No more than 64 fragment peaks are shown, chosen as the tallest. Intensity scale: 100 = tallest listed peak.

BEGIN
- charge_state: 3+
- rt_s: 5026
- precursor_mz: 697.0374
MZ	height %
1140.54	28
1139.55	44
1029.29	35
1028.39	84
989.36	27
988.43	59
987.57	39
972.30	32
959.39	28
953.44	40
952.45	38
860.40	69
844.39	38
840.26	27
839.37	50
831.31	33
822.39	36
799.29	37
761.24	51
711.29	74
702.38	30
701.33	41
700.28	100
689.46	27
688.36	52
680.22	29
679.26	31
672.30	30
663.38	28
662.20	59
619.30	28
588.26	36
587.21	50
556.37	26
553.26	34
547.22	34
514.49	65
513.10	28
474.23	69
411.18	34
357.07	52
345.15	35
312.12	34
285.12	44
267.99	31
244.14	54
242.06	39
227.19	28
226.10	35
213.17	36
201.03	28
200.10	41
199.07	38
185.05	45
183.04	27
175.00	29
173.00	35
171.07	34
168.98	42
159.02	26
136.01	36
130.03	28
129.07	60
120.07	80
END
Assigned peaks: 175.00 = y(1), 345.15 = y(3), 474.23 = y(4), 587.21 = y(5), 700.28 = y(6), 799.29 = y(7), 987.57 = y(9), 672.30 = y(13)^2+, 959.39 = y(18)^2+, 988.43 = y(19)^2+, 285.12 = b(3), 120.07 = F immonium, 701.33 = y(6) iso1
Sequence: NGLVQFSPSGDSTVILEGIR
Estimated probability: 99%
Modified residues: none | Calculated mass: 2088.0851 Da | Matched intensity: 24% | Backbone bonds with an ion: 11 of 19 | Species: Exaiptasia diaphana | Residues the ladder does not order: V4-S7, P8-D11, S12-T13, G18-I19

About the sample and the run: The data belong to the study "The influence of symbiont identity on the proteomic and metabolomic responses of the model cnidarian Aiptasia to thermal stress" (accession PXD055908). The sample originates from Exaiptasia diaphana. Experimental condition: material: host tissue fraction (symbionts removed). Proteins were digested with trypsin. Recorded with HCD fragmentation (instrument: Orbitrap Fusion Lumos). Fragment masses are of low resolution, good to about 0.5 m/z.